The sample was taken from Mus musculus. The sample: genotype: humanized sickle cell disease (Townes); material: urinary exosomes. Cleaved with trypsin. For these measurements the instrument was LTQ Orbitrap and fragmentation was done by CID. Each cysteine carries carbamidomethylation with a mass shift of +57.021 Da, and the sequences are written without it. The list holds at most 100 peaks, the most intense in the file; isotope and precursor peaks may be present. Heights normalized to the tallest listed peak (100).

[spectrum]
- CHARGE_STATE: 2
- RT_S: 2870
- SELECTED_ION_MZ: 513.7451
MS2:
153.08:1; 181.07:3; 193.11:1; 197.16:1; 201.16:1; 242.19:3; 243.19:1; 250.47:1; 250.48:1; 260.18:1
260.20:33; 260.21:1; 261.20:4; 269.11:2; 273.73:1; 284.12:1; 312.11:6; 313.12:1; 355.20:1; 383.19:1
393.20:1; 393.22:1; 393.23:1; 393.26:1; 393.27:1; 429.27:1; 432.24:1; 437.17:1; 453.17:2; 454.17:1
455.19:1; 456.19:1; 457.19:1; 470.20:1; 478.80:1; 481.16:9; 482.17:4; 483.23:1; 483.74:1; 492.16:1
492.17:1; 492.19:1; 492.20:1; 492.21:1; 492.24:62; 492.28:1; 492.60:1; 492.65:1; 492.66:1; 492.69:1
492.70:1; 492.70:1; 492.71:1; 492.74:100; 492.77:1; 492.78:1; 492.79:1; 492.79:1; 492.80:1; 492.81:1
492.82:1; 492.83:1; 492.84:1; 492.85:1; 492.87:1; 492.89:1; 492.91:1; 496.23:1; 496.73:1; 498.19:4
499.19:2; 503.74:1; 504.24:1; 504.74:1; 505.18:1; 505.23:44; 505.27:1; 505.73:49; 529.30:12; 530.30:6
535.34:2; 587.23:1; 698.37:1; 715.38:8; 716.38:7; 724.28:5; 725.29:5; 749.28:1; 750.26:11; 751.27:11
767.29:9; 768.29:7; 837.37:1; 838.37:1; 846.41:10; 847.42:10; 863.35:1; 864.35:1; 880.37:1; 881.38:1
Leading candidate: [+43.0058]-HMWPGDIK
Conf.: high, 90%
Mods: carbamylation on the N-terminus | Formula: C46H67N13O12S | Monoisotopic mass: 1025.4753 Da | Mass error: +0.4 ppm | Intensity explained: 49% | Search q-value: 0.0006 | Neutral mass: 1025.476 Da | Stretches of unproven order: G5-D6
Annotation:
| m/z | ion |
|---|---|
| 153.08 | a1 |
| 181.07 | b1 |
| 242.19 | y2-H2O |
| 243.19 | y2-H2O isotope |
| 260.20 | y2 |
| 261.20 | y2 isotope |
| 284.12 | a2 |
| 312.11 | b2 |
| 313.12 | b2 isotope |
| 383.19 | PGDI internal |
| 432.24 | y4 |
| 456.19 | WPGD internal |
| 457.19 | WPGD internal isotope |
| 470.20 | a3 |
| 498.19 | b3 |
| 499.19 | b3 isotope |
| 504.74 | parent-H2O^2 |
| 505.23 | parent-NH3^2 |
| 505.73 | parent-NH3^2 isotope |
| 529.30 | y5 |
| 530.30 | y5 isotope |
| 715.38 | y6 |
| 716.38 | y6 isotope |
| 749.28 | b6-H2O |
| 767.29 | b6 |
| 768.29 | b6 isotope |
| 846.41 | y7 |
| 847.42 | y7 isotope |
| 880.37 | b7 |
| 881.38 | b7 isotope |